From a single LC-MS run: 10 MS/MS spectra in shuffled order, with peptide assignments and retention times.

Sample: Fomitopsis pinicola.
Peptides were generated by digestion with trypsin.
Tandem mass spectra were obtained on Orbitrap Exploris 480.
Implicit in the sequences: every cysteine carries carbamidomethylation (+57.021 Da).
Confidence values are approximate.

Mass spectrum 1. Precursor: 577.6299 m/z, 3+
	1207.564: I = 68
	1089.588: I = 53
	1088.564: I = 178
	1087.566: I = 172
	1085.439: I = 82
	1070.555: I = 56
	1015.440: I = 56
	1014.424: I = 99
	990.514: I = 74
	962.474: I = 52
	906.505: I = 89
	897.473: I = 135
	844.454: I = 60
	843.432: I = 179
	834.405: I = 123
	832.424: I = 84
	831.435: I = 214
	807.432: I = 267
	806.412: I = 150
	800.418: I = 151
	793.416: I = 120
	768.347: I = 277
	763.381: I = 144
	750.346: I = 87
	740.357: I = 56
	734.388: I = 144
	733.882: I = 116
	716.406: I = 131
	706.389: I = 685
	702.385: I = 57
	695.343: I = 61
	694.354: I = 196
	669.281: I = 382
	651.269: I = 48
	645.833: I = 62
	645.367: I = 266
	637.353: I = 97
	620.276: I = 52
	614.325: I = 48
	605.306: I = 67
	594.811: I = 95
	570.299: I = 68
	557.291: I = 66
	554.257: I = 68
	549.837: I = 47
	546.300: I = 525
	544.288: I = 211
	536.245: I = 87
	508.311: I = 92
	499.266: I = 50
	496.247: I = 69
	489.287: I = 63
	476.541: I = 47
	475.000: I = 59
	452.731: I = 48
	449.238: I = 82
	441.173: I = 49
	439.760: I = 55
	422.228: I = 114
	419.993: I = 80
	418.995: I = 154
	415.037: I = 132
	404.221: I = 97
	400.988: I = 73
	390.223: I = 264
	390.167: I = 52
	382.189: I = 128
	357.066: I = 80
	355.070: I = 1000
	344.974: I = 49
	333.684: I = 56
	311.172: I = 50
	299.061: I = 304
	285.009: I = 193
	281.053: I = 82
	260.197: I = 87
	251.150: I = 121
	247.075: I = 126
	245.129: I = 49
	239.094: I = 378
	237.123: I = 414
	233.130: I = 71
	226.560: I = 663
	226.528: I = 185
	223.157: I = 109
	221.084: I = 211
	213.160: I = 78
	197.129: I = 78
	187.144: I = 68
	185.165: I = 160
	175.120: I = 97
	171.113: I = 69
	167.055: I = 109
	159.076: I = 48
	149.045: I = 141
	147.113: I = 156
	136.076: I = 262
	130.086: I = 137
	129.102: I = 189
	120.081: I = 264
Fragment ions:
- 147.113: y1
- 260.197: y2
- 508.311: y4
- 637.353: y5
- 800.418: y6
- 897.473: y7
- 449.238: y7²⁺
- 733.882: y12²⁺
- 536.245: b4
- 763.381: b6
- 382.189: b6²⁺
- 834.405: b7
- 129.102: y1-H2O
- 130.086: y1-NH3
- 806.412: y13-H2O²⁺
- 237.123: a2
- 120.081: immonium F
- 136.076: immonium Y
- 734.388: y12²⁺+i
Proposed peptide: TYDRINAPYETFIK, probability 0.99
Probably co-isolated: HTDSIDVMDAVGSNIR/3 at m/z 577.28, with y1 175.120, b4 441.173, y5 546.300, b5 554.257, y6 645.367, b6 669.281, y7 716.406, b7 768.347, y8 831.435, y9 962.474, b9 1014.424
tR = 58.1 min

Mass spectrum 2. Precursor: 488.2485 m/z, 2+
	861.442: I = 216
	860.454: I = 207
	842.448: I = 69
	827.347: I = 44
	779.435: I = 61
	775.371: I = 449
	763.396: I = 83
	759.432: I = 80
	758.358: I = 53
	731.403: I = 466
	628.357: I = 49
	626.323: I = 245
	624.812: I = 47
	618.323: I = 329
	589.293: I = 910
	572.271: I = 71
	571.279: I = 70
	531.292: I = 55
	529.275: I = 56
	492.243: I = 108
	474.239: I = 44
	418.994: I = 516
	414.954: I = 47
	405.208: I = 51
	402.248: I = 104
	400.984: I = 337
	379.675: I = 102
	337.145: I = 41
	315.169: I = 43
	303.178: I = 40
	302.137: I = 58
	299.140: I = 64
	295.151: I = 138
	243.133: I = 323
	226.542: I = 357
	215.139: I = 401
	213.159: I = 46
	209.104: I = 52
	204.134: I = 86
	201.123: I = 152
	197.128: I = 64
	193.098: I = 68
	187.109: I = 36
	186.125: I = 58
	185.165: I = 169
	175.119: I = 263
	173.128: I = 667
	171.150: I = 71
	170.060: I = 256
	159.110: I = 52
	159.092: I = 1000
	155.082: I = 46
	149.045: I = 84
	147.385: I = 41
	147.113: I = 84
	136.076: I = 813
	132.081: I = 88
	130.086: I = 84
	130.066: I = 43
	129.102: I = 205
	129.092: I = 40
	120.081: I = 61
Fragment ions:
- 175.119: y1
- 405.208: y3
- 492.243: y4
- 589.293: y5
- 295.151: y5²⁺
- 775.371: y6
- 201.123: b2
- 571.279: b5
- 572.271: y5-NH3
- 379.675: y6-NH3²⁺
- 173.128: a2
- 159.092: immonium W
Proposed peptide: SIWPSTER, probability 0.98
tR = 39.4 min

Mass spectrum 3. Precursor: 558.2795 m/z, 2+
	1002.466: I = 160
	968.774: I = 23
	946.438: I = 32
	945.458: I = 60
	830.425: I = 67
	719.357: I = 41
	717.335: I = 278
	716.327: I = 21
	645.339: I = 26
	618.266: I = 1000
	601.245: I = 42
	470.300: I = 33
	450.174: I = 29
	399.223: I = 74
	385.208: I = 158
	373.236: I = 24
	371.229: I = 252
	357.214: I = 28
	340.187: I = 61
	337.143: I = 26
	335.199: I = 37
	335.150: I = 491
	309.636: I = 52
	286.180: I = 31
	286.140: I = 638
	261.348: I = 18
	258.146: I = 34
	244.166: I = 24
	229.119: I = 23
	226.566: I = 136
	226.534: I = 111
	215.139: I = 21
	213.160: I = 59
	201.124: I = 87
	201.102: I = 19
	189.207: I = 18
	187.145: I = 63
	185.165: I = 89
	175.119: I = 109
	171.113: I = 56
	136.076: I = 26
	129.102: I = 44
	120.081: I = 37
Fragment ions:
- 175.119: y1
- 335.150: y2
- 450.174: y3
- 618.266: y5
- 309.636: y5²⁺
- 717.335: y6
- 830.425: y7
- 1002.466: y9
- 171.113: b2
- 286.140: b3
- 399.223: b4
- 601.245: y5-NH3
- 258.146: a3
- 371.229: a4
- 185.165: internal IV-CO
- 201.124: internal DI-CO
- 213.160: internal IV
- 229.119: internal DI
- 385.208: internal GDIV
Proposed peptide: IGDIVPADCR, probability 0.99
tR = 35.3 min

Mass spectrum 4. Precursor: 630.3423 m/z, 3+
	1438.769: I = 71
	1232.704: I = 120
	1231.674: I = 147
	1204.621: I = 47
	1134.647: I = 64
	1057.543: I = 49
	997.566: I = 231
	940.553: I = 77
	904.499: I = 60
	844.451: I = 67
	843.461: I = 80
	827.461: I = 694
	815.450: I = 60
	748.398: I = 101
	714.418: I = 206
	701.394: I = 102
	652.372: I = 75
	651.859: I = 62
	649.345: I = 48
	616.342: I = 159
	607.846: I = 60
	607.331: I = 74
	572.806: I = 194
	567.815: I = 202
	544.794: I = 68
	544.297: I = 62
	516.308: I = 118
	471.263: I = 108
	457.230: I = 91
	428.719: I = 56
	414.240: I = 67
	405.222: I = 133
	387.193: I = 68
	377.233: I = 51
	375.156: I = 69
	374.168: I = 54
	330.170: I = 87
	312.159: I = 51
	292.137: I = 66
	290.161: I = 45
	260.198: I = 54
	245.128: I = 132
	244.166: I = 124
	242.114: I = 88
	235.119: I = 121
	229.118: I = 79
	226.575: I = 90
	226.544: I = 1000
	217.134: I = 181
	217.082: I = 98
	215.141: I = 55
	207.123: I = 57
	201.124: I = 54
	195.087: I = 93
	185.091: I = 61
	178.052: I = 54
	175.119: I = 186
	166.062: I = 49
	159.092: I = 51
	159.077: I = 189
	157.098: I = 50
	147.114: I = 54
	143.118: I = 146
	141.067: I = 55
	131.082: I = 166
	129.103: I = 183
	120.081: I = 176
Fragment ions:
- 175.119: y1
- 516.308: y4
- 827.461: y7
- 414.240: y7²⁺
- 940.553: y8
- 997.566: y9
- 567.815: y10²⁺
- 1231.674: y11
- 616.342: y11²⁺
- 651.859: y12²⁺
- 701.394: y13²⁺
- 815.450: y15²⁺
- 159.077: b2
- 375.156: b4
- 405.222: y7-H2O²⁺
- 607.331: y11-H2O²⁺
- 141.067: b2-H2O
- 242.114: b3-H2O
- 131.082: a2
- 292.137: internal PHG
- 457.230: internal DLLD
Proposed peptide: GTTDIVAPHGIPVDLLDR, probability 0.99
tR = 74.0 min

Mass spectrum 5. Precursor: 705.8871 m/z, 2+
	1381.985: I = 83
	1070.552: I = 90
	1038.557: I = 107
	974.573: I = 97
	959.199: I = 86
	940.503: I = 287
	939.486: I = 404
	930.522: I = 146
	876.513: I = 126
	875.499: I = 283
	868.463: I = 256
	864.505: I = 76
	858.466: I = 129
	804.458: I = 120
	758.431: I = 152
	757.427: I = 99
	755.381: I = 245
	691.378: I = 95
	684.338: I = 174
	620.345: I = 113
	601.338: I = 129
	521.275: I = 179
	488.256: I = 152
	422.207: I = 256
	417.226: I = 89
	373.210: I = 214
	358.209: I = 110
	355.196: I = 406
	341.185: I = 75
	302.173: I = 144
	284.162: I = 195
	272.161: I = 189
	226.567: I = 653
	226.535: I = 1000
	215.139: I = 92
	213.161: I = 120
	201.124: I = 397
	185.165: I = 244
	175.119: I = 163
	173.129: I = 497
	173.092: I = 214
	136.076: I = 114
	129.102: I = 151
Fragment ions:
- 422.207: y3
- 521.275: y4
- 684.338: y5
- 755.381: y6
- 868.463: y7
- 939.486: y8
- 1038.557: y9
- 201.124: b2
- 302.173: b3
- 373.210: b4
- 129.102: y1-H2O
- 358.209: y3-CH4SO
- 620.345: y5-CH4SO
- 691.378: y6-CH4SO
- 804.458: y7-CH4SO
- 875.499: y8-CH4SO
- 974.573: y9-CH4SO
- 284.162: b3-H2O
- 355.196: b4-H2O
- 173.129: a2
- 173.092: internal TA
- 215.139: internal IT
- 272.161: internal TAV
- 136.076: immonium Y
Proposed peptide: SITAVALAYVM[Oxidation]QK, probability 0.98
tR = 72.8 min

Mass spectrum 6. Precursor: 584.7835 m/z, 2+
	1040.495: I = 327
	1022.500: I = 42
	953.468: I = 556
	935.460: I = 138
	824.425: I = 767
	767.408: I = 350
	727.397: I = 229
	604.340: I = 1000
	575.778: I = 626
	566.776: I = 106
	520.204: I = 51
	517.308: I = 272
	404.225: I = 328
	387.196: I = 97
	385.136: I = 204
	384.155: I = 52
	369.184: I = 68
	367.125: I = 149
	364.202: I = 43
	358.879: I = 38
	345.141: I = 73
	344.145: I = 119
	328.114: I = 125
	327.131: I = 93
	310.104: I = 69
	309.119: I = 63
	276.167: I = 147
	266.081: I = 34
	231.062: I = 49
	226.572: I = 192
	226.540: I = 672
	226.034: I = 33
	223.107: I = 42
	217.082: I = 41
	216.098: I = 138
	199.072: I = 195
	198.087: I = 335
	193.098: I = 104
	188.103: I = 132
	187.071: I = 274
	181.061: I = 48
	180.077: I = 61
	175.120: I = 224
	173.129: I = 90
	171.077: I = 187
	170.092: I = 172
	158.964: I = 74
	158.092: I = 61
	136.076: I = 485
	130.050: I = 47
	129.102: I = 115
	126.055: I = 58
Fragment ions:
- 175.120: y1
- 276.167: y2
- 404.225: y3
- 517.308: y4
- 604.340: y5
- 767.408: y6
- 824.425: y7
- 953.468: y8
- 1040.495: y9
- 216.098: b2
- 345.141: b3
- 158.092: y1-NH3
- 387.196: y3-NH3
- 935.460: y8-H2O
- 1022.500: y9-H2O
- 198.087: b2-H2O
- 199.072: b2-NH3
- 327.131: b3-H2O
- 328.114: b3-NH3
- 384.155: b4-H2O
- 385.136: b4-NH3
- 188.103: a2
- 575.778: precursor-H2O²⁺
- 187.071: internal EG
- 217.082: internal SE
- 136.076: immonium Y
Proposed peptide: QSEGYSIQTR, probability 0.99
tR = 21.4 min

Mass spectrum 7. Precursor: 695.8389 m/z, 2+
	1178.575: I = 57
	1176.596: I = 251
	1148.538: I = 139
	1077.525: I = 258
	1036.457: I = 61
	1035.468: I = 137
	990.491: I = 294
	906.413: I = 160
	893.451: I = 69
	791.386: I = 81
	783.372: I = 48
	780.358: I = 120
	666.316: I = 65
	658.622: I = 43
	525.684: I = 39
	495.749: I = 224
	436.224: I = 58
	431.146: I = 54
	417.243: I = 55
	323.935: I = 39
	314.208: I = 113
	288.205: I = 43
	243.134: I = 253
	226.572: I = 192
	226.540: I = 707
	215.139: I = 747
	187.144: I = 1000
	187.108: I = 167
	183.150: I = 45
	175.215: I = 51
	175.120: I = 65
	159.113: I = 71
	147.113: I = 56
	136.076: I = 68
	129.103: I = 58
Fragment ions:
- 175.120: y1
- 288.205: y2
- 417.243: y3
- 791.386: y7
- 906.413: y8
- 1035.468: y9
- 1148.538: y10
- 243.134: b2
- 215.139: a2
Proposed peptide: LEIEDSTADELR, probability 0.99
Probably co-isolated: TIVSPLNTESAMK/2 at m/z 695.87, with y1 147.113, b3 314.208, y4 436.224, y6 666.316, y7 780.358, y9 990.491, y10 1077.525, y11 1176.596
tR = 49.7 min

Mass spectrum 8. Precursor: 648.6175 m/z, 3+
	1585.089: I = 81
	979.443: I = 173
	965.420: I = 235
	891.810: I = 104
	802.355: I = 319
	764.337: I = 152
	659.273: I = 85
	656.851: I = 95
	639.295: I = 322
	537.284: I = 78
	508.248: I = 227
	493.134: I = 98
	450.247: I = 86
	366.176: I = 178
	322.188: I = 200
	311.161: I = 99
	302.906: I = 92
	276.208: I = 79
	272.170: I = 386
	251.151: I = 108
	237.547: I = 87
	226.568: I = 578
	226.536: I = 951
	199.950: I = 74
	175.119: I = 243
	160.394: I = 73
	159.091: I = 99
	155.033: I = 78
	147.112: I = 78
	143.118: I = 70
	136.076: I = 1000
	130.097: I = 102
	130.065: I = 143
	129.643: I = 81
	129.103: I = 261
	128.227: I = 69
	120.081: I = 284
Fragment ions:
- 175.119: y1
- 322.188: y2
- 508.248: y4
- 639.295: y5
- 802.355: y6
- 965.420: y7
- 251.151: b2
- 366.176: b3
- 764.337: b6
- 120.081: immonium F
- 136.076: immonium Y
- 159.091: immonium W
Proposed peptide: HLDPWDSQYYMGEFR, probability 0.99
tR = 74.7 min

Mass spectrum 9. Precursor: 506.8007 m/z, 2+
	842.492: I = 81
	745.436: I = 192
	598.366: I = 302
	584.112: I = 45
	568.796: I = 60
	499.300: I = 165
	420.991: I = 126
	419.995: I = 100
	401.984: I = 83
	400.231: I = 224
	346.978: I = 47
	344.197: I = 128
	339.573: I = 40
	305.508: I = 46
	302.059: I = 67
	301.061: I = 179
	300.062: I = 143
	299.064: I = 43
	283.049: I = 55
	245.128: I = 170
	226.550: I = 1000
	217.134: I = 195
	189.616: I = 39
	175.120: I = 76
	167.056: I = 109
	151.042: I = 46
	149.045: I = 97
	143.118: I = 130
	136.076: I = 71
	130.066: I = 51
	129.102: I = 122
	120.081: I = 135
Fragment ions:
- 175.120: y1
- 400.231: y4
- 499.300: y5
- 598.366: y6
- 745.436: y7
- 842.492: y8
- 143.118: a2
- 344.197: internal PFV
- 120.081: immonium F
Proposed peptide: GIPFVVPGAR, probability 0.99
tR = 64.8 min

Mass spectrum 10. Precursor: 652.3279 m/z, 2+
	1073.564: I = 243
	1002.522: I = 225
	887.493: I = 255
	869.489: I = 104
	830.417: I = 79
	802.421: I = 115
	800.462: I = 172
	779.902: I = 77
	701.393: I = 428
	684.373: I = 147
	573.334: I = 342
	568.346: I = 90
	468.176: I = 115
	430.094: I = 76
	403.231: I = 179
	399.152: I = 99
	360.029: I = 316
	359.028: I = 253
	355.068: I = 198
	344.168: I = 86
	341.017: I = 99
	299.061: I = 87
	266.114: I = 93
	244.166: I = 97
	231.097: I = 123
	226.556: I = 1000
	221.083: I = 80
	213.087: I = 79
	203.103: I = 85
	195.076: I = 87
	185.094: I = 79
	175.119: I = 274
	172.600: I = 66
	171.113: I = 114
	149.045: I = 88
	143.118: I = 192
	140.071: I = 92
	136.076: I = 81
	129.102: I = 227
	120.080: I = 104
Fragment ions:
- 175.119: y1
- 403.231: y3
- 573.334: y5
- 701.393: y6
- 800.462: y7
- 887.493: y8
- 1002.522: y9
- 1073.564: y10
- 231.097: b2
- 684.373: y6-NH3
- 869.489: y8-H2O
- 213.087: b2-H2O
- 399.152: b4-H2O
- 203.103: a2
- 143.118: internal GL-CO
- 171.113: internal GL
Proposed peptide: ETADSVQGLLDR, probability 0.99
tR = 54.9 min